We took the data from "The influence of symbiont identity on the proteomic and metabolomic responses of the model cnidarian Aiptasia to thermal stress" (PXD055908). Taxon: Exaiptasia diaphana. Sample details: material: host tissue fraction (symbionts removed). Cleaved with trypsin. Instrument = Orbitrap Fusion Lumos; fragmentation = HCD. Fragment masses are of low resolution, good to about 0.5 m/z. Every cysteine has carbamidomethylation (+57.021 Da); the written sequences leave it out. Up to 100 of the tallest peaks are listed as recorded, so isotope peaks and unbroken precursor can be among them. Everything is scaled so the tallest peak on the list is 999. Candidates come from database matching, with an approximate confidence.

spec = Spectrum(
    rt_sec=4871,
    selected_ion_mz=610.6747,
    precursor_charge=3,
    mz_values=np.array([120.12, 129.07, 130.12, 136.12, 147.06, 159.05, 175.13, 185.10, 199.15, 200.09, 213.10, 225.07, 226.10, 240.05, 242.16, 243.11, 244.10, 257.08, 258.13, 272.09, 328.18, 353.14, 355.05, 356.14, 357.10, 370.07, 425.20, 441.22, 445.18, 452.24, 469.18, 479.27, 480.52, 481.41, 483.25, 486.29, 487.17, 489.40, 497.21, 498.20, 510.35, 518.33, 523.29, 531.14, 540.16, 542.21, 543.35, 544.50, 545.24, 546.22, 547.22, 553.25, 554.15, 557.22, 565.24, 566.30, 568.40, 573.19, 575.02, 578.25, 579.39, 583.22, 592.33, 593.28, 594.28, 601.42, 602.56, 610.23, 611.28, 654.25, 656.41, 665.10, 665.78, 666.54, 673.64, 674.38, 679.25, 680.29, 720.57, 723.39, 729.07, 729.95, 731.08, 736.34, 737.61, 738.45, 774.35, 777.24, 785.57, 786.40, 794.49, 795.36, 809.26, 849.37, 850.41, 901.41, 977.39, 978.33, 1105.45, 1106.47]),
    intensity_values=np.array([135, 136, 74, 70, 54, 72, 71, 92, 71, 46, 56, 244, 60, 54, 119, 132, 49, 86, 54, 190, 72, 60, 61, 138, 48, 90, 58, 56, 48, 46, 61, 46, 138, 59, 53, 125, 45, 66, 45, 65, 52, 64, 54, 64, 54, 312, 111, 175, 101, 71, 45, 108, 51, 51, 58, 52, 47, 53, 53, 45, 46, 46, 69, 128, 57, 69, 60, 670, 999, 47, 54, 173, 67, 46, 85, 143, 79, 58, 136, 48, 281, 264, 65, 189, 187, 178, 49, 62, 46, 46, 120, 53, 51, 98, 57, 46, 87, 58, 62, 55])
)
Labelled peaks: [(175.13, "y1 +R"), (445.18, "y4 +AQA"), (542.21, "y5 +P"), (679.25, "y6 +H"), (736.34, "y7 +G"), (849.37, "y8 +L"), (425.20, "y8++"), (977.39, "y9 +Q"), (489.40, "y9++"), (1105.45, "y10 +Q"), (553.25, "y10++"), (737.61, "y13++ +QQI"), (794.49, "y14++ +I"), (243.11, "b2 +(ac)-SL"), (356.14, "b3 +I"), (729.07, "b13++"), (225.07, "b2-H2O"), (328.18, "a3"), (543.35, "y5 iso1"), (850.41, "y8 iso1"), (978.33, "y9 iso1")]
Top hit: (ac)-SLIQQIQQLGHPAQAR
Confidence: very high
Modifications: acetylation on the N-terminus | Precursor error: +6.3 ppm | Backbone bonds with an ion: 11 of 15 | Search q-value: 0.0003 | Protein's organism: Exaiptasia diaphana | Residues whose order the peaks leave open: S1-L2, Q4-I6, Q14-A15